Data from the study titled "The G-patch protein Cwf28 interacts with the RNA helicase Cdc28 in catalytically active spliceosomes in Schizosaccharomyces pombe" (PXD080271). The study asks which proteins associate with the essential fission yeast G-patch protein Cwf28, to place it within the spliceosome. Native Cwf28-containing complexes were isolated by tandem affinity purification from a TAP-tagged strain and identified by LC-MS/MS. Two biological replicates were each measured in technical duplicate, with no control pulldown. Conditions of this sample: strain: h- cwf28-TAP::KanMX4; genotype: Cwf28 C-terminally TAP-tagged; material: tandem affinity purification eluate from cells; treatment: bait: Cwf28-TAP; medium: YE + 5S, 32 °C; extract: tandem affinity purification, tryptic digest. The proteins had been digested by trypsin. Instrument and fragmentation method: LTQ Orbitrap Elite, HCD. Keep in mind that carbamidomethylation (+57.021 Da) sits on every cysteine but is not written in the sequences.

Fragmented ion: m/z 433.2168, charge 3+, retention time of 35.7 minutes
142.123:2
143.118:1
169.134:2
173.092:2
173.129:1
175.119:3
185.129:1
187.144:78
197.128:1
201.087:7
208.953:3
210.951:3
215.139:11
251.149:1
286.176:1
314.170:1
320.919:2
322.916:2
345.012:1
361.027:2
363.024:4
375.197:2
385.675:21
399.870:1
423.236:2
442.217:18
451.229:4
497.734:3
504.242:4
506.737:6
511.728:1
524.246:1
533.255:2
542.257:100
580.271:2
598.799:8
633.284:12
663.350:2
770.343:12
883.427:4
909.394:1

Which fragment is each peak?
175.119: y1+
375.197: y3+
504.242: y4+
633.284: y5+
770.343: y6+
385.675: y6++
883.427: y7+
442.217: y7++
506.737: y8++
542.257: y9++
598.799: y10++
215.139: b2+
286.176: b3+
497.734: y8-H2O++
533.255: y9-H2O++
197.128: b2-H2O+
187.144: a2+
173.092: int(AE-CO)
185.129: int(IA)
201.087: int(AE)
251.149: int(IH)
314.170: int(IAE)
451.229: int(AEIH)

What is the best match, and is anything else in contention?
#1 TIAEIHEEAER | 0.99

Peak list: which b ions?
b2 and b3.

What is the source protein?
Eukaryotic translation initiation factor 4 gamma (tif471, Q10475), residues 1258 to 1268.

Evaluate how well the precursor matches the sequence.
The mass error is -1.9 ppm, as the calculated m/z is 433.2176.